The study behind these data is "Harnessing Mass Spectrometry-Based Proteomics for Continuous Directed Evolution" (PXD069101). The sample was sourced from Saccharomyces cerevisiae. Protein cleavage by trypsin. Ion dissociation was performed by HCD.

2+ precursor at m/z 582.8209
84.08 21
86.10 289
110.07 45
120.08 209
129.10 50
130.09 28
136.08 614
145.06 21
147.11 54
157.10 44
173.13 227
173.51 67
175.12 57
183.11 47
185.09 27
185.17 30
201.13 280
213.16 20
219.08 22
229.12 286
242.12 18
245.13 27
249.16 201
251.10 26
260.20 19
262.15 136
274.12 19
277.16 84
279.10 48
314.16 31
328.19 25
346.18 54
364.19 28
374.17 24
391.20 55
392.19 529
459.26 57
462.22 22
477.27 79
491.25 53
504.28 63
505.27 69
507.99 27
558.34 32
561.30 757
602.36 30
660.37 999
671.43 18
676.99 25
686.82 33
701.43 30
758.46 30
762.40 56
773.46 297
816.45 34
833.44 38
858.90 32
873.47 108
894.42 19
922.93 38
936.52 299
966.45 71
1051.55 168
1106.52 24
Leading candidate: IDYIVGLESR, 99%
Theoretical neutral mass: 1163.6186 Da | Precursor mass error: +7.4 ppm | Intensity explained: 77% | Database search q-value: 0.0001 | From protein: Adenine phosphoribosyltransferase 1 (APT1, P49435)
Fragment annotation: y6 = 660.37, y5 = 561.30, imm Y = 136.08, b3 = 392.19, y8 = 936.52, y7 = 773.46, imm L/I = 86.10, b2 = 229.12, a2 = 201.13, internal YI-CO = 249.16, y9 = 1051.55, y2 = 262.15, internal YI = 277.16, a4 = 477.27, b4 = 505.27, y4 = 504.28, y1 = 175.12, y3 = 391.20, internal DYIV = 491.25, internal VG-CO = 129.10, internal DY = 279.10, internal VG = 157.10, internal IV-CO = 185.17, a3 = 364.19, y2-NH3 = 245.13, internal DY-CO = 251.10, b3-H2O = 374.17, internal IV = 213.16